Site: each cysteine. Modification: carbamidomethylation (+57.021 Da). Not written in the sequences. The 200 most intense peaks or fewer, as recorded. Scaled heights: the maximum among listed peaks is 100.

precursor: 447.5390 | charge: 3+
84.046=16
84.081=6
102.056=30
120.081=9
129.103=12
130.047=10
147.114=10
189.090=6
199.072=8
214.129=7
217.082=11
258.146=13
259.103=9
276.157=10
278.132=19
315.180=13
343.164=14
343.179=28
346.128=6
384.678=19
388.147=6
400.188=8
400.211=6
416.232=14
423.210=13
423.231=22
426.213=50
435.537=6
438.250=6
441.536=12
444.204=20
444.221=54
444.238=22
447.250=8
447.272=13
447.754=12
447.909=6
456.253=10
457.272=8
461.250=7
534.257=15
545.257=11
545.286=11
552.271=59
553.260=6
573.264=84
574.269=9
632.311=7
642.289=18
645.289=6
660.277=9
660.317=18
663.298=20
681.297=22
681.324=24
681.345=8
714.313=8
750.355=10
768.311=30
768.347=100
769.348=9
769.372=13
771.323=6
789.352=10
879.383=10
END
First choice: RGETESEEFEK (confidence 0.99)
Mods: none; Formula: C55H85N15O24; Precursor error: +4.5 ppm; Cleavages seen: 9 of 10; From protein: Caldesmon (CALD1, Q05682); Protein positions: 543-553; Organism: Homo sapiens
Ion assignments: 84.046 (Imm-E-H2O), 84.081 (Imm-K-NH3), 102.056 (Imm-E), 120.081 (Imm-F), 129.103 (y1-H2O), 147.114 (y1), 189.090 (int ES-CO), 199.072 (int ES-H2O), 214.129 (b2), 217.082 (int ES), 258.146 (y2-H2O), 276.157 (y2), 278.132 (b5-H2O^2), 315.180 (a3), 343.179 (b3), 346.128 (int ESE), 384.678 (y6^2), 416.232 (a4), 423.231 (y3), 426.213 (b4-H2O), 441.536 (parent-H2O^3), 444.221 (b4), 534.257 (y4-H2O), 552.271 (y4), 573.264 (b5), 574.269 (b5 iso1), 642.289 (b6-H2O), 663.298 (y5-H2O), 681.297 (y5), 768.347 (y6), 769.348 (y6 iso1), 771.323 (b7-H2O), 789.352 (b7), 879.383 (y7-H2O)

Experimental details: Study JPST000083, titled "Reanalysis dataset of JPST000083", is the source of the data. Sample origin: Homo sapiens. Sample conditions: strain: 414C2 induced pluripotent stem cell line; material: cells. Cleaved with trypsin. MS/MS acquired on TripleTOF 5600.